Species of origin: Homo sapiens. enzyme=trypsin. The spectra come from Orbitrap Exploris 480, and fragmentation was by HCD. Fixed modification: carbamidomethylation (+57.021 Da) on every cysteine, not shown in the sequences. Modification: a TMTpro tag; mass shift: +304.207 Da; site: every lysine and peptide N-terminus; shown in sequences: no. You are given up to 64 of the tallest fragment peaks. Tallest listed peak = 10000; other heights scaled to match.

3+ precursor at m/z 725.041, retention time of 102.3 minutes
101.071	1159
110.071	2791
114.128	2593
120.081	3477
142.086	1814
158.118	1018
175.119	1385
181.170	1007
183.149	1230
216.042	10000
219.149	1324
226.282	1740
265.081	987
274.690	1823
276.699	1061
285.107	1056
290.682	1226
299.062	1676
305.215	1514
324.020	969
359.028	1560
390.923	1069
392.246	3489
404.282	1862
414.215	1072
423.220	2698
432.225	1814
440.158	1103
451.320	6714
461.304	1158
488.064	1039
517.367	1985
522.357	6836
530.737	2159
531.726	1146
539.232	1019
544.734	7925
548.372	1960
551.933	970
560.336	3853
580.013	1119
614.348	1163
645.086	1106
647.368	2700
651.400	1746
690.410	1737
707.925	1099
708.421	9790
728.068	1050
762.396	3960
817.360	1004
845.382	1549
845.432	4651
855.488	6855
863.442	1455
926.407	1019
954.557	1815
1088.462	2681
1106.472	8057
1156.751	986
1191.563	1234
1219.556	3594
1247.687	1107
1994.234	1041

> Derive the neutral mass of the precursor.
Subtract 1.00728 from the m/z and multiply the result by 3: 2172.101 Da.

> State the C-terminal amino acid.
It is lysine (K).

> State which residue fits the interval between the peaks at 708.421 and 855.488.
A residue mass of 147.068, that of phenylalanine (F), matches the observed gap of 147.067.

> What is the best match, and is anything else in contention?
- SPASDTY(ph)IVFGEAK [firm]

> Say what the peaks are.
216.042 Imm-Y(ph), 708.421 y4, 1106.472 b7, 855.488 y5, 522.357 y2, 451.320 y1, 845.432 b6-H2O, 762.396 b5, 560.336 b3, 1219.556 b8, 392.246 b1, 120.081 Imm-F, 647.368 b4, 1088.462 b7-H2O, 954.557 y6, 651.400 y3, 690.410 y4-H2O, 305.215 intact tag, 863.442 b6, 1191.563 a8, 461.304 a2

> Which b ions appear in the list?
b1, b3, b4, b5, b6, b7 and b8.